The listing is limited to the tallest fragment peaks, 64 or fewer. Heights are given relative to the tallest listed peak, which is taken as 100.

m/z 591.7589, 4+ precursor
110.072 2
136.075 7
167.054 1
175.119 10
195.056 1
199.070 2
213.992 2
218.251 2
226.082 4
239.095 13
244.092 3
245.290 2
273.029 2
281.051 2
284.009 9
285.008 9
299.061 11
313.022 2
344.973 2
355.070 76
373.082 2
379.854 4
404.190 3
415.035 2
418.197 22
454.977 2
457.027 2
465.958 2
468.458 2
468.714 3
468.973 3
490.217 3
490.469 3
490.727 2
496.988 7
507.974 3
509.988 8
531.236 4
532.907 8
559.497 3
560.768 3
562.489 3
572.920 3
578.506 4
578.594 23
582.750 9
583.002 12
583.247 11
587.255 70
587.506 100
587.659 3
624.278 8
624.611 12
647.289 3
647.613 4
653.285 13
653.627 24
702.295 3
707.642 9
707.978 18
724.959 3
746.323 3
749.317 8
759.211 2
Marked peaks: imm(H) (110.07), imm(Y) (136.08), y9+++ (379.85), y10+++ (418.20), y16++++ (490.22), y16++++ iso1 (490.47), y13+++ (532.91), y18++++ (559.50), y9-NH3++ (560.77), y14+++ (578.59), precursor-H2O++++ (587.26), precursor-H2O++++ iso1 (587.51), y15+++ (624.28), y15+++ iso1 (624.61), y16+++ (653.29), y17+++ (707.64), y17+++ iso1 (707.98)
ID: ENYSHHTQDDRRDVSRYGE
Confidence in the match: low
Other possibilities: none in contention

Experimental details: The sample was prepared from Homo sapiens. Fragment ions were generated by HCD.